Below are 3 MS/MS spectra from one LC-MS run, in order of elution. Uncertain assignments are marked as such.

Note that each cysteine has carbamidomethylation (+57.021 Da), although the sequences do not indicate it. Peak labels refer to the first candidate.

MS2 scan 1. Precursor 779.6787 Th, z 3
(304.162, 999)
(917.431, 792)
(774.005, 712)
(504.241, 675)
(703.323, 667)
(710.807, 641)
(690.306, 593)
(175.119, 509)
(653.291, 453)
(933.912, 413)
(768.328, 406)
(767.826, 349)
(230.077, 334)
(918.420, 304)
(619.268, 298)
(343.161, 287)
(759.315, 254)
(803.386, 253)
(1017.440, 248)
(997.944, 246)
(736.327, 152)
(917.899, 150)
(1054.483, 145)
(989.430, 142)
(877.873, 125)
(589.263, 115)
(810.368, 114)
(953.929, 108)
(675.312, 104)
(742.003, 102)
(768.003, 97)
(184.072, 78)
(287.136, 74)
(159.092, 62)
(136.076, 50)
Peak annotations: 175.119 [y1]; 230.077 [b2]; 287.136 [y2-NH3]; 304.162 [y2]; 343.161 [b3]; 504.241 [y4]; 619.268 [y5]; 690.306 [y6]; 703.323 [y18(3+)]; 774.005 [parent-NH3(3+)]; 803.386 [y7]; 917.431 [y8]; 933.912 [y16(2+)]; 989.430 [y17-NH3(2+)]; 997.944 [y17(2+)]; 1054.483 [y18(2+)]
Call: NDLQLQVQAEQDNLADAEER, carrying a calcium ion in place of two protons (+37.947 Da) at an undetermined site
Reliability: high
Not ruled out: none in contention
Precursor neutral mass: 2336.014 Da

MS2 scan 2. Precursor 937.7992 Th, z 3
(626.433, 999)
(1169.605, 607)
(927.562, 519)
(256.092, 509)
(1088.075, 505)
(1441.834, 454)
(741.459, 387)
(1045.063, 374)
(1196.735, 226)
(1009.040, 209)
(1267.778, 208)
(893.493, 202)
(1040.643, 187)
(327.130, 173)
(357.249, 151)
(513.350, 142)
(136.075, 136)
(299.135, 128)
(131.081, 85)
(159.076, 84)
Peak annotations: 136.075 [imm Y]; 159.076 [a2]; 256.092 [b3-H2O]; 327.130 [b4-H2O]; 357.249 [y3]; 513.350 [y4]; 626.433 [y5]; 741.459 [y6]; 927.562 [y8]; 1009.040 [y19(2+)]; 1040.643 [y9]; 1088.075 [y21(2+)]; 1169.605 [y22(2+)]; 1196.735 [y10]; 1267.778 [y11]; 1441.834 [y13]
Call: ADSAEYSAMTTGGQSSAK[Formyl]LSVDLRPLK
Reliability: low
Not ruled out: none in contention
Precursor neutral mass: 2810.376 Da

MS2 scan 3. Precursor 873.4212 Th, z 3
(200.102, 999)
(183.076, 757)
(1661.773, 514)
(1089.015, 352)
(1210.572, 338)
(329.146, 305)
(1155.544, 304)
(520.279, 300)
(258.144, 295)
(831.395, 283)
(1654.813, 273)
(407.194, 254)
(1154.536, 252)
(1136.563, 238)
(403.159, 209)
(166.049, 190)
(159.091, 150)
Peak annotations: 159.091 [imm W]; 183.076 [b2-NH3]; 200.102 [b2]; 258.144 [y2-H2O]; 329.146 [b3]; 403.159 [int SEW]; 407.194 [y3]; 520.279 [y4]; 831.395 [y13(2+)]; 1089.015 [y17(2+)]; 1154.536 [y9]; 1155.544 [y9 M+1]; 1661.773 [y13]
Call: AQELSEWIHQLESEK[Formyl]FDLMEK
Reliability: very low
Not ruled out: AQELSEWIHQLES[Formyl]EKFDLMEK (very low)
Precursor neutral mass: 2617.242 Da

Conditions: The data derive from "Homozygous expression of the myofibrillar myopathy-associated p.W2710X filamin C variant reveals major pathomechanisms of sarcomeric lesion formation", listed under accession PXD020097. The sample was taken from Mus musculus. Recorded for this sample: material: soleus muscle fiber sarcoplasm, laser-microdissected; extract: tryptic digest. Digest: trypsin. Which instrument? Q Exactive.